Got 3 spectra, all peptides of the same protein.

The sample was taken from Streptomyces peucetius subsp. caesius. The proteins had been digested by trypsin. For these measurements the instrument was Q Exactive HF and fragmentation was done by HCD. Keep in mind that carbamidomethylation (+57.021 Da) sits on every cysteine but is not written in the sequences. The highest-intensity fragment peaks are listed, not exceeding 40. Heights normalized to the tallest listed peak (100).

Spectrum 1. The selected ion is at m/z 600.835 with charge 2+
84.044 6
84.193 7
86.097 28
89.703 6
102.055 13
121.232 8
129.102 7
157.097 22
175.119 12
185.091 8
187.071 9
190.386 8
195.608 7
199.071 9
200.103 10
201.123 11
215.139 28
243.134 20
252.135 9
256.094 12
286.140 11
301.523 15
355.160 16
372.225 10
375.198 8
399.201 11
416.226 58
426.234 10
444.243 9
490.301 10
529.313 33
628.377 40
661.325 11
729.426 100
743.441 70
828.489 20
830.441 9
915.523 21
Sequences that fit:
#1 VGESVTVLPSGR (secure)
Peak labels: 729.426 is y7, 416.226 is y4, 628.377 is y6, 529.313 is y5, 86.097 is immonium L/I, 157.097 is b2, 915.523 is y9, 828.489 is y8, 355.160 is b4-H2O, 102.055 is immonium E, 175.119 is y1, 286.140 is b3, 399.201 is y4-NH3, 201.123 is internal-VT, 187.071 is internal-GE, 185.091 is internal-PS, 129.102 is a2, 84.044 is immonium E-H2O

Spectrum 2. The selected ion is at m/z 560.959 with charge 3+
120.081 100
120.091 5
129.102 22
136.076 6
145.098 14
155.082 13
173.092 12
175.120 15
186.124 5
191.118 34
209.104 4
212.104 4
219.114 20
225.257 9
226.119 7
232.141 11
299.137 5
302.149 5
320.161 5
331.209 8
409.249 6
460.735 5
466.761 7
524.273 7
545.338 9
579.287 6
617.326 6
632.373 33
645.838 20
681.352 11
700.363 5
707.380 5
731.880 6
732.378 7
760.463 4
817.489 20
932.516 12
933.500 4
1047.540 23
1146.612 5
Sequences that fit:
#1 FATAGSVDDGKSTLVGR (secure)
Peak labels: 120.081 is immonium F, 191.118 is a2, 632.373 is y6, 1047.540 is y10, 645.838 is y13(2+), 219.114 is b2, 817.489 is y8, 175.120 is y1, 145.098 is internal-AT-CO, 155.082 is internal-AT-H2O, 173.092 is internal-AT, 932.516 is y9, 232.141 is y2, 681.352 is y14(2+), 545.338 is y5, 331.209 is y3, 732.378 is y15(2+)+i, 524.273 is y10(2+), 466.761 is y9(2+), 409.249 is y8(2+), 731.880 is y15(2+), 617.326 is y12(2+), 302.149 is b3-H2O, 186.124 is internal-GK, 1146.612 is y11, 320.161 is b3, 760.463 is y7

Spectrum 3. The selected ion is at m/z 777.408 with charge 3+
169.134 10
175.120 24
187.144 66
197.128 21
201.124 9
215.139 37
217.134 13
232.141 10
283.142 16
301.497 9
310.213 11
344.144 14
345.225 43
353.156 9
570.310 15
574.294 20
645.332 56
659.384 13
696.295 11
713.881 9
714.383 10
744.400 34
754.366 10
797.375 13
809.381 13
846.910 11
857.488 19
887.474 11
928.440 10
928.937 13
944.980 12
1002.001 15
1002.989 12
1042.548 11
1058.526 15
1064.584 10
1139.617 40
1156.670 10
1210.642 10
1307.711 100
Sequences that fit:
#1 LTLDDLSQHPAPGQLVANDIGR (secure)
Peak labels: 1307.711 is y13, 187.144 is a2, 645.332 is y6, 345.225 is y3, 1139.617 is y11, 215.139 is b2, 744.400 is y7, 175.120 is y1, 197.128 is b2-H2O, 574.294 is y5, 857.488 is y8, 283.142 is internal-PGQ, 1002.001 is y19(2+), 570.310 is y11(2+), 344.144 is internal-LDD, 310.213 is b3-H2O, 1210.642 is y12, 714.383 is y14-H2O(2+)+i, 232.141 is y2, 201.124 is internal-LS, 713.881 is y14-H2O(2+), 353.156 is internal-SQH

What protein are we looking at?
sulfate adenylyltransferase (OGH68_29610, A0ABY6IEA2).

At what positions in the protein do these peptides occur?
FATAGSVDDGKSTLVGR (20-36), VGESVTVLPSGR (265-276), LTLDDLSQHPAPGQLVANDIGR (366-387).

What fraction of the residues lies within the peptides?
11% of the sequence (51 out of 449 residues).